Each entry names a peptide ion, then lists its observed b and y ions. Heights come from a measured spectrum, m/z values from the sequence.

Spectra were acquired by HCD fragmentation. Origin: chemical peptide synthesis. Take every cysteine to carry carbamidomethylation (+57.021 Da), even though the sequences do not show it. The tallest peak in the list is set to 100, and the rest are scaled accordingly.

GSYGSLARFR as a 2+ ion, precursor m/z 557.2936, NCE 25
  145.061 11 b(2)
  175.119 100 y(1)
  308.124 12 b(3)
  322.187 30 y(2)
  331.708 15 y(5)²⁺
  365.146 11 b(4)
  403.735 15 y(7)²⁺
  485.267 56 y(8)²⁺
  528.783 25 y(9)²⁺
  792.400 31 b(8)
  806.463 28 y(7)
  939.468 60 b(9)

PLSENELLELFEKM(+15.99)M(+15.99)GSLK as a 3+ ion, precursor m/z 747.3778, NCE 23
  147.113 2 y(1)
  211.144 34 b(2)
  413.712 2 y(7)²⁺
  427.219 2 b(4)
  551.286 1 y(5)
  551.767 2 y(9)²⁺
  608.309 8 y(10)²⁺
  698.321 3 y(6)
  785.915 7 y(13)²⁺
  845.424 8 b(14)²⁺
  850.436 2 y(14)²⁺
  907.457 7 y(15)²⁺
  971.979 6 y(16)²⁺
  1015.495 100 y(17)²⁺
  1025.515 6 b(9)
  1072.037 19 y(18)²⁺

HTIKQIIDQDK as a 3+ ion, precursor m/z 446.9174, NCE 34
  147.113 40 y(1)
  239.114 67 b(2)
  262.140 36 y(2)
  304.679 17 b(5)²⁺
  309.658 3 y(5)²⁺
  352.198 23 b(3)
  361.221 10 b(6)²⁺
  390.198 30 y(3)
  475.277 11 b(8)²⁺
  480.293 31 b(4)
  494.277 4 y(8)²⁺
  505.225 87 y(4)
  608.352 11 b(5)
  618.309 100 y(5)
  721.436 10 b(6)
  731.393 41 y(6)
  859.452 8 y(7)
  987.547 4 y(8)

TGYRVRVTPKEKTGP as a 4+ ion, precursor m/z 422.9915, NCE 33
  116.071 60 y(1)
  159.076 7 b(2)
  173.092 21 y(2)
  266.142 1 y(5)²⁺
  274.140 13 y(3)
  278.164 1 b(7)³⁺
  311.847 13 b(8)³⁺
  330.190 1 y(6)²⁺
  367.209 14 b(6)²⁺
  371.552 1 y(10)³⁺
  378.716 8 y(7)²⁺
  386.896 4 b(10)³⁺
  402.235 16 y(4)
  404.575 1 y(11)³⁺
  416.743 14 b(7)²⁺
  429.240 1 y(8)²⁺
  429.910 8 b(11)³⁺
  456.609 1 y(12)³⁺
  467.267 100 b(8)²⁺
  472.609 17 b(12)³⁺
  478.241 1 b(4)
  506.291 8 b(13)³⁺
  510.963 12 y(13)³⁺
  515.793 4 b(9)²⁺
  525.298 46 b(14)³⁺
  529.970 15 y(14)³⁺
  531.277 44 y(5)
  556.825 1 y(10)²⁺
  579.841 20 b(10)²⁺
  606.359 1 y(11)²⁺
  644.362 8 b(11)²⁺
  659.372 8 y(6)
  708.410 5 b(12)²⁺
  756.425 2 y(7)
  787.444 1 b(14)²⁺

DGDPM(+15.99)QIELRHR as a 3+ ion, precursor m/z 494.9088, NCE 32
  173.056 34 b(2)
  175.119 17 y(1)
  234.643 1 y(3)²⁺
  288.083 18 b(3)
  291.185 22 y(4)²⁺
  312.178 3 y(2)
  355.706 6 y(5)²⁺
  385.135 1 b(4)
  412.248 8 y(6)²⁺
  476.278 29 y(7)²⁺
  532.171 1 b(5)
  549.795 25 y(8)²⁺
  581.363 3 y(4)
  598.322 100 y(9)²⁺
  655.835 6 y(10)²⁺
  684.346 4 y(11)²⁺
  710.406 1 y(5)
  823.490 1 y(6)
  951.548 1 y(7)

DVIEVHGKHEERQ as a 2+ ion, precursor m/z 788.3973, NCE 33
  147.076 32 y(1)
  215.103 28 b(2)
  328.187 45 b(3)
  432.220 35 y(3)
  457.229 70 b(4)
  510.752 61 y(8)²⁺
  560.286 29 y(9)²⁺
  681.350 55 y(11)²⁺
  698.322 48 y(5)
  715.363 28 b(12)²⁺
  730.884 28 y(12)²⁺
  883.438 87 y(7)
  1020.497 100 y(8)
  1119.565 29 y(9)

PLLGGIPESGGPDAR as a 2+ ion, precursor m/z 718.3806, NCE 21
  211.144 19 b(2)
  246.156 12 y(2)
  324.228 11 b(3)
  381.250 3 b(4)
  438.271 14 b(5)
  551.355 73 b(6)
  613.312 17 y(13)²⁺
  659.311 4 y(7)
  885.406 100 y(9)
  998.490 4 y(10)
  1055.512 5 y(11)
  1112.533 17 y(12)
  1190.605 8 b(13)
  1225.617 10 y(13)

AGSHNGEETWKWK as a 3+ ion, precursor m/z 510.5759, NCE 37
  129.066 23 b(2)
  147.113 60 y(1)
  216.098 5 b(3)
  324.187 6 y(4)²⁺
  327.136 8 b(7)²⁺
  333.192 100 y(2)
  353.157 17 b(4)
  374.711 13 y(5)²⁺
  391.657 3 b(8)²⁺
  461.287 47 y(3)
  467.200 14 b(5)
  524.221 17 b(6)
  589.285 4 y(9)²⁺
  647.366 41 y(4)
  653.264 42 b(7)
  657.815 9 y(10)²⁺
  701.331 3 y(11)²⁺
  729.842 6 y(12)²⁺
  748.414 27 y(5)
  782.306 25 b(8)
  877.457 10 y(6)
  883.354 4 b(9)
  1063.521 7 y(8)
  1069.433 4 b(10)
  1177.564 4 y(9)

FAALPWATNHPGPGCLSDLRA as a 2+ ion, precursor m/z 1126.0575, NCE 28
  219.113 21 b(2)
  246.156 3 y(2)
  290.150 67 b(3)
  359.240 60 y(3)
  403.234 7 b(4)
  474.267 3 y(4)
  500.287 2 b(5)
  561.299 4 y(5)
  571.785 2 y(11)²⁺
  640.314 2 y(12)²⁺
  674.383 2 y(6)
  686.366 3 b(6)
  697.336 1 y(13)²⁺
  747.860 4 y(14)²⁺
  757.403 4 b(7)
  783.378 7 y(15)²⁺
  834.414 1 y(7)
  858.451 2 b(8)
  876.418 1 y(16)²⁺
  889.428 3 b(17)²⁺
  891.435 3 y(8)
  924.944 75 y(17)²⁺
  972.494 4 b(9)
  981.486 10 y(18)²⁺
  988.488 10 y(9)
  1017.005 6 y(19)²⁺
  1045.510 9 y(10)
  1052.523 2 y(20)²⁺
  1081.534 11 b(20)²⁺
  1109.553 25 b(10)
  1142.562 100 y(11)
  1206.605 1 b(11)
  1263.627 3 b(12)
  1279.621 12 y(12)
  1393.664 7 y(13)
  1417.701 1 b(14)
  1494.712 11 y(14)
  1565.749 6 y(15)
  1751.828 4 y(16)
  1777.848 1 b(17)
  1848.881 20 y(17)
  1892.875 7 b(18)

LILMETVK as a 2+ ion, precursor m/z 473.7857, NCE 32
  147.113 7 y(1)
  227.175 30 b(2)
  246.181 8 y(2)
  340.259 2 b(3)
  347.229 15 y(3)
  360.702 1 y(6)²⁺
  417.244 1 y(7)²⁺
  476.271 12 y(4)
  607.312 26 y(5)
  720.396 100 y(6)
  833.480 11 y(7)

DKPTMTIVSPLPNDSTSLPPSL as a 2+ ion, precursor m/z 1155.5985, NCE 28
  219.134 1 y(2)
  244.129 1 b(2)
  316.187 6 y(3)
  413.239 100 y(4)
  526.324 1 y(5)
  573.270 1 b(5)
  674.318 1 b(6)
  787.402 2 b(7)
  886.470 5 b(8)
  949.482 1 b(18)²⁺
  973.502 4 b(9)
  1090.051 4 b(21)²⁺
  1098.085 1 y(21)²⁺
  1127.558 4 y(11)
  1183.639 5 b(11)
  1424.727 1 y(14)